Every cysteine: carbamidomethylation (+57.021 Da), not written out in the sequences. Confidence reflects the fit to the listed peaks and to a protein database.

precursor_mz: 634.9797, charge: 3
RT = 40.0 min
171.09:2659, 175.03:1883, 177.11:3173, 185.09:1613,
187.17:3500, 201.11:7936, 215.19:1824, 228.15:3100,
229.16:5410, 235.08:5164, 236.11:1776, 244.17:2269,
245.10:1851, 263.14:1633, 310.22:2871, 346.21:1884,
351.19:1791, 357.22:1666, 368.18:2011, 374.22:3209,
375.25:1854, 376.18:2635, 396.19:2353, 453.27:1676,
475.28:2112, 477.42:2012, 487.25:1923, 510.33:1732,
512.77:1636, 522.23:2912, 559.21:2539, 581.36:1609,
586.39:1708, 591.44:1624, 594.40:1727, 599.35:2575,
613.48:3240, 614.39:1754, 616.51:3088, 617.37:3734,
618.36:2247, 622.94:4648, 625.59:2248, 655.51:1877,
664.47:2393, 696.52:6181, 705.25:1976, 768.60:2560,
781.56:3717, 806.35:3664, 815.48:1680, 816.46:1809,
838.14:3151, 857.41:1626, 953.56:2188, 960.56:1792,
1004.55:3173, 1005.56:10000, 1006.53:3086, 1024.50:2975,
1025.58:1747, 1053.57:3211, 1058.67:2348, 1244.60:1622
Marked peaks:
y1	175.03
y6	705.25
y7	806.35
y8	953.56
y8(2+)	477.42
y9	1024.50
y9(2+)	512.77
y10(2+)	594.40
y11	1244.60
y11(2+)	622.94
y12(2+)	696.52
y14(2+)	781.56
y15(2+)	838.14
y15(3+)	559.21
b2	229.16
a2	201.11
y9 iso1	1025.58
Proposed sequence: DLLGLFGYAM[Oxidation]TSEEGKR
Estimated probability: 0.99
Competing matches: nothing close
PTMs: oxidation on M10
Chemical formula: C83H131N21O28S
Calculated mass: 1901.9193 Da
Bonds covered: 10 of 16
Order not shown by the fragments: D1-L2, G4-L5, S12-K16

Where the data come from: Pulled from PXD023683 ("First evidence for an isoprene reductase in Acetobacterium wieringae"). Recorded for this sample: organism: enrichment culture (Acetobacterium wieringae and Comamonas sp.); material: cells; medium: H2/bicarbonate minimal medium; treatment: isoprene; time: 10 days. Protein digestion was performed with trypsin. MS/MS on Orbitrap Fusion Lumos, fragmentation by HCD. Fragment m/z values are accurate only to about 0.5.